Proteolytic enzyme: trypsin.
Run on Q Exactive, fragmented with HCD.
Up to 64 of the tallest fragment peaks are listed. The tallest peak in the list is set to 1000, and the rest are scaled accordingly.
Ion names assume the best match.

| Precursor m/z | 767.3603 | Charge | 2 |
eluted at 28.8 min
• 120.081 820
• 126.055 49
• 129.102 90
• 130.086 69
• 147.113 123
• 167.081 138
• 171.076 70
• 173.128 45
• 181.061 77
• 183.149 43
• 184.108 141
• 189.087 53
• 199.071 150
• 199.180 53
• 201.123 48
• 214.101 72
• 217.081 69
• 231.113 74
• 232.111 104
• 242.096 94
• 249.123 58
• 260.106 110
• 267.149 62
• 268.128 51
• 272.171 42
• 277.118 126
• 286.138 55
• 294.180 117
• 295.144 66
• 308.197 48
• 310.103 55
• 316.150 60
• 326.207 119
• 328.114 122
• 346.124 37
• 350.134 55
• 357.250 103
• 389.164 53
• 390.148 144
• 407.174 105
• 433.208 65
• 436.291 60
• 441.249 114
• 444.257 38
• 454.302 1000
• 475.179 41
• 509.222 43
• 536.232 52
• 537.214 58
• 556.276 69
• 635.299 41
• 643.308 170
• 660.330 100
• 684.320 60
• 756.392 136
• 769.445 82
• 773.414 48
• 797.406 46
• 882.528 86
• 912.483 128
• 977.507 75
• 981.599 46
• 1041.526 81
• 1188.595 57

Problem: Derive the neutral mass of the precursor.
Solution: The calculation (m/z − 1.00728) × 2 returns 1532.706 Da.

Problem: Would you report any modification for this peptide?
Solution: Yes, record formylation on K6.

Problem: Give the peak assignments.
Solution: y1 at 147.113, y2 at 294.180, y3 at 441.249, y4 at 556.276, y5 at 643.308, y6 at 756.392, y7 at 912.483, y8 at 1041.526, y9 at 1188.595, b2 at 217.081, b3 at 346.124, y1-H2O at 129.102, y1-NH3 at 130.086, b2-H2O at 199.071, b3-H2O at 328.114, b4-H2O at 475.179, a2 at 189.087, int LSD at 316.150, int SDF at 350.134, int FEK[+27.9949] at 433.208, imm F at 120.081

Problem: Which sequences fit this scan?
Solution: ESEFEK[+27.9949]LSDFFK, very likely, 90%

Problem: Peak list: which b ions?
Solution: b2 and b3.

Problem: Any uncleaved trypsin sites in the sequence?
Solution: No site was missed.

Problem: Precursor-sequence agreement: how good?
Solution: The deviation from the calculated m/z of 767.3590 is +1.7 ppm.

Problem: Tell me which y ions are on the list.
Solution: y1, y2, y3, y4, y5, y6, y7, y8 and y9.